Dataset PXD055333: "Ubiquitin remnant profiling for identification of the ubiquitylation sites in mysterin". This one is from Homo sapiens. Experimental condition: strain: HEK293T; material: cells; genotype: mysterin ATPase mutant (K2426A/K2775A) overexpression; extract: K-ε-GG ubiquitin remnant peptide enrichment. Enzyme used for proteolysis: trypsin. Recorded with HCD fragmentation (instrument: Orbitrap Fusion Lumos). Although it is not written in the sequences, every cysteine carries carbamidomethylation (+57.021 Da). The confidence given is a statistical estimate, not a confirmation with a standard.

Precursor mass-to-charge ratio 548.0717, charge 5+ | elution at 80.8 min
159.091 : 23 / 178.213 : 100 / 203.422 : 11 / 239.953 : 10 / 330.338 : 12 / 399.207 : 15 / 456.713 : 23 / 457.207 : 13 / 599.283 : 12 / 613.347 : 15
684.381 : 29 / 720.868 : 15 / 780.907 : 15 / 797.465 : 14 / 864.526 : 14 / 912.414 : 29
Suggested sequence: GIWHNDNK[GG]TFLVWVNEEDHLR (prob. 60%)
Neutral mass: 2735.322 Da
Peak annotations:
| m/z | ion |
|---|---|
| 159.09 | immonium W |
| 456.71 | y7^2+ |
| 599.28 | y9^2+ |
| 720.87 | b11^2+ |
| 912.41 | y7 |